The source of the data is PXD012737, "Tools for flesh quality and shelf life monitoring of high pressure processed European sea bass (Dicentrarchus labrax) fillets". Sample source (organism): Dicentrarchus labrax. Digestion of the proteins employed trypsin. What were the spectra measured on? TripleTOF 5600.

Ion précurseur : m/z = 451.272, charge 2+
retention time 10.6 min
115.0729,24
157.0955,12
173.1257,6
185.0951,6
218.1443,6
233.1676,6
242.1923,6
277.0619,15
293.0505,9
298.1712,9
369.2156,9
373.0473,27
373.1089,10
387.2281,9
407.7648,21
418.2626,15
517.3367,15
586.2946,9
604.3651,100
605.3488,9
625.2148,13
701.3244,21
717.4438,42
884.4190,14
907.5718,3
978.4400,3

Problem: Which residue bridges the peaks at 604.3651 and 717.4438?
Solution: The observed gap, 113.0787, agrees with the residue mass of leucine or isoleucine (L/I), 113.0841.

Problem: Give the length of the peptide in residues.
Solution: The peptide is 9 residues long.

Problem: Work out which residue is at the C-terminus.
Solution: K, lysine.

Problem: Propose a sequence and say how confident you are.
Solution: {"SPLSVSIAK": 0.99}

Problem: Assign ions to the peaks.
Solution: 604.3651 y6, 717.4438 y7, 418.2626 y4, 517.3367 y5, 157.0955 a2, 298.1712 b3, 185.0951 b2

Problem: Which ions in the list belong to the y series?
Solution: y4, y5, y6 and y7.

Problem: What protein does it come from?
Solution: Cystatin kininogen-type domain-containing protein (kng1, A0A8P4KQN8), residues 241 to 249.

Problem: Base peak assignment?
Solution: That's y6 at m/z 604.3651, in other words the last 6 residues (SVSIAK), charge 1+.

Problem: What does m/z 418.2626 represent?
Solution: You are looking at y4 at m/z 418.2626, which corresponds to the last 4 residues (SIAK), charge 1+.